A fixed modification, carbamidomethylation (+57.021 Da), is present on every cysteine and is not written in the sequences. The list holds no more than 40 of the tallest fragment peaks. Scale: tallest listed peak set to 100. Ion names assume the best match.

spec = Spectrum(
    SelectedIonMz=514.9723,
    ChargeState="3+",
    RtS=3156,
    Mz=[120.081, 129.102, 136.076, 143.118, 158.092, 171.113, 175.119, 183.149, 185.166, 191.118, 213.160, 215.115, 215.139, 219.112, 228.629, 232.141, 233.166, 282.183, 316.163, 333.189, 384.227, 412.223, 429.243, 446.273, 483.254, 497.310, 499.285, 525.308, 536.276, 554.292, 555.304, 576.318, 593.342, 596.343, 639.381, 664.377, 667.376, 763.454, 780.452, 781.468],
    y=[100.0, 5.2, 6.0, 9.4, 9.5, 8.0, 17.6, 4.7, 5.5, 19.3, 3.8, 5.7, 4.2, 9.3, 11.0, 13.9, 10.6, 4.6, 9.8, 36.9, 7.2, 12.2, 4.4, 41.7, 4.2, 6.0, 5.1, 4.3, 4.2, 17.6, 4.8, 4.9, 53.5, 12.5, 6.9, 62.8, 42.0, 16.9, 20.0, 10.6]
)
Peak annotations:
  175.12 y1 +R
  232.14 y2 +G
  333.19 y3 +T
  446.27 y4 +L
  593.34 y5 +F
  664.38 y6 +A
  763.45 y7 +V
  282.18 b3 +LPA
  525.31 b6 +SGV
  596.34 b7 +A
  667.38 b8 +A
  780.45 b9 +L
  158.09 y1-NH3
  215.12 y2-NH3
  316.16 y3-NH3
  429.24 y4-NH3
  576.32 y5-NH3
  183.15 a2
  497.31 a6
  639.38 a8
  143.12 internal VA-CO
  171.11 internal VA
  185.17 internal LV-CO
  191.12 internal AF-CO
  213.16 internal LV
  215.14 internal LT
  219.11 internal AF
  412.22 internal PASGV
  483.25 internal PASGVA
  120.08 imm(F)
Best hit: LPASGVAALVAFLTGR (confident)
Elemental formula: C71H119N19O19
Calculated mass: 1541.8930 Da
Precursor error: +1.4 ppm
Matched intensity: 87%
Residues the ladder does not order: L1-A3, S4-V6

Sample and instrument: Sampled organism(s): Gallus gallus. Experimental condition: material: enrichment culture cell pellet from caecal digesta; treatment: 13C-labelled myo-inositol, 1 mM; dose: 1 mM; time: 8 hour incubation; medium: anaerobic minimal medium, 39 °C. Peptides were generated by digestion with trypsin. Spectra from Q Exactive HF, fragmentation method HCD.